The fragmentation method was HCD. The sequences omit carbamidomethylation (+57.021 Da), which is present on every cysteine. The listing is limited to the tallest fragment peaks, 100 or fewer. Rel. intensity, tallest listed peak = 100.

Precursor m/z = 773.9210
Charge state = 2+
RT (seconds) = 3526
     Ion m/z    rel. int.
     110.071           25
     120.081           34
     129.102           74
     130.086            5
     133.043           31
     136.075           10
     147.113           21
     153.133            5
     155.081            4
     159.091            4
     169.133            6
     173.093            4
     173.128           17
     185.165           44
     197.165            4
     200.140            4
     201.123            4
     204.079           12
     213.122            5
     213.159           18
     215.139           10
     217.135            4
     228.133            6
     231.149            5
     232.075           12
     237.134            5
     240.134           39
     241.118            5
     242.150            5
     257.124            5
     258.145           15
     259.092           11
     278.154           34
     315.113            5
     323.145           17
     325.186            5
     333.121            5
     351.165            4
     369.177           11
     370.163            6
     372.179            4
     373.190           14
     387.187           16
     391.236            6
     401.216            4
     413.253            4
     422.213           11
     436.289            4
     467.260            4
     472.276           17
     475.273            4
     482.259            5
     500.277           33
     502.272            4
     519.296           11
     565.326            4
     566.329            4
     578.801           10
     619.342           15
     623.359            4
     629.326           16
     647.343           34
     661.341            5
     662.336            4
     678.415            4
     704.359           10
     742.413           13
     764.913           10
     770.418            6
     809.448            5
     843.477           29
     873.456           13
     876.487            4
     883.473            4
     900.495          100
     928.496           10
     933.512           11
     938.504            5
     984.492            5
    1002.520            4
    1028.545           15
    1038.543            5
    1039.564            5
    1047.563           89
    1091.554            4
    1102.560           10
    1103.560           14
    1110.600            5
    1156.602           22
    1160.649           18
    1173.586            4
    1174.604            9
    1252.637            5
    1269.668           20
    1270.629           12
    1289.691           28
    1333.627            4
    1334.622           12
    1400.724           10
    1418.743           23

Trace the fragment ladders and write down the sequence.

Precursor (2+) at m/z 773.9210: neutral mass 1545.827 Da.

Take water plus a proton (19.018) as the start and read the y series from the C-terminus:
y1 147.113: +128.095 = K
y2 278.154: +131.041 = M
y3 391.236: +113.082 = L/I
y4 519.296: +128.060 = Q
y ion 843.477: +324.181 = a stretch of undetermined residues
y ion 1047.563: +204.086 = a gap that fits F + G (order open)
y ion 1160.649: +113.086 = L/I
y ion 1289.691: +129.042 = E
y ion 1418.743: +129.052 = E
Spacing between the final y ion and MH+: 128.09 = K

Starting from a proton (1.007), the b series reads from the N-terminus:
b2 258.145: +257.138 = a gap that fits E + K, or R + T (order open)
b3 387.187: +129.042 = E
b4 500.277: +113.090 = L/I
b5 647.343: +147.066 = F
b6 704.359: +57.016 = G
b8 900.495: +196.136 = a gap that fits P + V (order open)
b9 1028.545: +128.050 = Q
b10 1156.602: +128.057 = Q
b11 1269.668: +113.066 = L/I
b12 1400.724: +131.056 = M
Mass difference, last b ion to MH+ minus H2O: 128.10 = K

Result: KEELFG<gap 196.136>QQLMK, incomplete where a mass is shown. Each L may be isoleucine.

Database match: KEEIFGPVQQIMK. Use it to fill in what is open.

196.136 Da is PV, whose residues add up to 196.121.
Total: 1545.823 Da calculated, 1545.827 Da from the precursor.

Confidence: secure
Ions assigned: 147.113 is y1; 278.154 is y2; 391.236 is y3; 519.296 is y4; 843.477 is y7; 1047.563 is y9; 1160.649 is y10; 1289.691 is y11; 1418.743 is y12; 258.145 is b2; 387.187 is b3; 500.277 is b4; 647.343 is b5; 704.359 is b6; 401.216 is b7²⁺; 900.495 is b8; 1028.545 is b9; 1156.602 is b10; 578.801 is b10²⁺; 1269.668 is b11; 1400.724 is b12; 129.102 is y1-H2O; 130.086 is y1-NH3; 502.272 is y4-NH3; 240.134 is b2-H2O; 241.118 is b2-NH3; 369.177 is b3-H2O; 370.163 is b3-NH3; 482.259 is b4-H2O; 629.326 is b5-H2O; 472.276 is a4; 619.342 is a5; 764.913 is parent-H2O²⁺; 155.081 is internal GP; 200.140 is internal VQ-CO; 228.133 is internal VQ; 242.150 is internal QI; 257.124 is internal QQ; 259.092 is internal EE; 325.186 is internal PVQ; 372.179 is internal EEI; 373.190 is internal QIM; 566.329 is internal PVQQI; 120.081 is immonium F